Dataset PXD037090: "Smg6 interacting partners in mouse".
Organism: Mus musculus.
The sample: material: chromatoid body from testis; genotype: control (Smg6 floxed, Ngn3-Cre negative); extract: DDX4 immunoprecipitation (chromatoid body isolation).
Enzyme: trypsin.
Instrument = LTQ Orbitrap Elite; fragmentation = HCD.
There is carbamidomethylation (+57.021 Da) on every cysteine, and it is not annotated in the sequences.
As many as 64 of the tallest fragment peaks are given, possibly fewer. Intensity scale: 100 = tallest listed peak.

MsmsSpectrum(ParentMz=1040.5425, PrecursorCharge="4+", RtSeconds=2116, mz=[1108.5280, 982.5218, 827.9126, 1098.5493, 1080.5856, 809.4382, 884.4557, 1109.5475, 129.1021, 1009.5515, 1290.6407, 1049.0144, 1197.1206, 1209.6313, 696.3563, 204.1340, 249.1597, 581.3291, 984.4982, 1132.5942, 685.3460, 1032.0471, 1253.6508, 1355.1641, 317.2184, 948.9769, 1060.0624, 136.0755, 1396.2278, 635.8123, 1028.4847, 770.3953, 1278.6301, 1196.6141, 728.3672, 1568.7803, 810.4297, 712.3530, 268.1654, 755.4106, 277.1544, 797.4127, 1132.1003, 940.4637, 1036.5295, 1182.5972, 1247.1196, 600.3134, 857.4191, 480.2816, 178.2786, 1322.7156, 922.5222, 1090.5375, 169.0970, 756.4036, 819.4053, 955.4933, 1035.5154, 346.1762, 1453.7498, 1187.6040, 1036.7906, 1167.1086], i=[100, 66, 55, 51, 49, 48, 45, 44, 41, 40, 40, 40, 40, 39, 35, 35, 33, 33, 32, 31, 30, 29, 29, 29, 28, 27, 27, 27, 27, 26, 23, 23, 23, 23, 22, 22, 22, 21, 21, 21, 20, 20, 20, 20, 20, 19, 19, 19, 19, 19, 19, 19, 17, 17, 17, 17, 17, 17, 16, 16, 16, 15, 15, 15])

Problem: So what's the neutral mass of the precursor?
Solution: Applying (m/z − 1.00728) × 4 yields 4158.141 Da.

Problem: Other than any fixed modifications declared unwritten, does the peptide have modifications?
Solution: Negative.

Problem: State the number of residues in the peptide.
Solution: 38 residues long.

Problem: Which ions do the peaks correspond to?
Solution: 204.13 (y2) | 317.22 (y3) | 480.28 (y4) | 581.33 (y5) | 696.36 (y6) | 809.44 (y7) | 922.52 (y8) | 1009.55 (y9) | 1080.59 (y10) | 1209.63 (y11) | 1322.72 (y12) | 1453.75 (y13) | 1568.78 (y14) | 982.52 (y18++) | 1032.05 (y19++) | 1132.10 (y21++) | 1196.61 (y22++) | 277.15 (b2) | 600.31 (b5) | 728.37 (b6) | 857.42 (b7) | 1028.48 (b9) | 635.81 (b11++) | 685.35 (b12++) | 770.40 (b14++) | 827.91 (b15++) | 884.46 (b16++) | 948.98 (b17++) | 984.50 (b18++) | 1049.01 (b19++) | 1098.55 (b20++) | 1182.60 (b22++) | 129.10 (y1-H2O) | 1187.60 (y22-H2O++) | 346.18 (b3-H2O) | 819.41 (b15-NH3++) | 940.46 (b17-NH3++) | 249.16 (a2) | 169.10 (int(PA)) | 268.17 (int(VPA)) | 136.08 (Y immonium) | 1132.59 (y21++ isotope) | 1197.12 (y22++ isotope)

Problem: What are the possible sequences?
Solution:
- LYSVHQEGNKNVGLDIEAEVPAVKDMLEASILDTYLGK - 90%

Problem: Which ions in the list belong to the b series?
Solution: b2, b5, b6, b7, b9, b11, b12, b14, b15, b16, b17, b18, b19, b20 and b22.

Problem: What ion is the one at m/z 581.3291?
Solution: The signal at m/z 581.3291 corresponds to y5, namely the last 5 residues (TYLGK), charge 1+.